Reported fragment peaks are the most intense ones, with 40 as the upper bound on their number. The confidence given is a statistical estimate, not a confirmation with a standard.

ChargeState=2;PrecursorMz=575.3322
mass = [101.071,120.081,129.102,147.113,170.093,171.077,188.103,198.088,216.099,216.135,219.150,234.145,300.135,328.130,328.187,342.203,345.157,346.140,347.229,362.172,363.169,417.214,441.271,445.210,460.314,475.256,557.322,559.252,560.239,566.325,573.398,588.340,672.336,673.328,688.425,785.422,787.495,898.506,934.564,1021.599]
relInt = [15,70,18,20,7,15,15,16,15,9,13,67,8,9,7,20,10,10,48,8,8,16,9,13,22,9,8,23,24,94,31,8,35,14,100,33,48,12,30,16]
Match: QSFVDLIISK
ID confidence: near certain, 99%
Next best: none found
Formula: C53H88N12O16; Calculated mass: 1148.6441 Da; Error: +5.0 ppm; Neutral mass: 1148.650 Da
Identified fragments:
688.425  y6
566.325  prec-H2O++
120.081  imm. F
234.145  y2
787.495  y7
347.229  y3
672.336  b6-H2O
785.422  b7-H2O
573.398  y5
934.564  y8
560.239  b5-NH3
559.252  b5-H2O
460.314  y4
342.203  int DLI
147.113  y1
129.102  y1-H2O
1021.599  y9
198.088  b2-H2O
101.071  a1
188.103  a2
216.099  b2
445.210  b4-NH3
898.506  b8-H2O
345.157  b3-H2O
346.140  b3-NH3
441.271  int VDLI
475.256  int FVDL
216.135  y2-H2O
362.172  int FVD
363.169  b3
328.187  int VDL

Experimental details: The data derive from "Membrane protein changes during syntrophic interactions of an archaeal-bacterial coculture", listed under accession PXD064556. The study's record names Nitratidesulfovibrio vulgaris str. Hildenborough and Methanococcus maripaludis S2. Sample conditions: treatment: monoculture; material: whole cells; medium: CCMA medium, anaerobic, 37 °C; time: stationary phase. Protein digestion was performed with trypsin. Measured on Orbitrap Exploris 480 (HCD).